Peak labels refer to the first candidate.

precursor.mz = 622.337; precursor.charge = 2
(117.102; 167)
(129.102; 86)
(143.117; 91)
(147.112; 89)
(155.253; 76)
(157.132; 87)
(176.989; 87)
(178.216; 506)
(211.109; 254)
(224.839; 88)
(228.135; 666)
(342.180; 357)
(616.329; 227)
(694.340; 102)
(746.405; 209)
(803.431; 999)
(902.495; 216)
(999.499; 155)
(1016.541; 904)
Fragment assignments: 147.11 y1 +K | 746.41 y7 | 803.43 y8 +G | 902.50 y9 +V | 1016.54 y10 +N | 228.14 b2 +VQ | 342.18 b3 +N | 129.10 y1-H2O | 999.50 y10-NH3 | 211.11 b2-NH3
Best match: VQNVGGTVDQVK [90%]
Calculated mass: 1242.6568 Da | Intensity explained: 73% | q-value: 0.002 | Protein match: Uncharacterized protein (I4F81_003420, A0ACC3BTA4) | Protein positions: 418-429 | Observed mass: 1242.659 Da | Order not shown by the fragments: V1-Q2, G6-V11

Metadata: Taxon: Pyropia haitanensis. Conditions of this sample: material: thalli; treatment: hydrated (control). Digested with trypsin. Mass spectrometer: Orbitrap Fusion Lumos. Fragmentation method: HCD.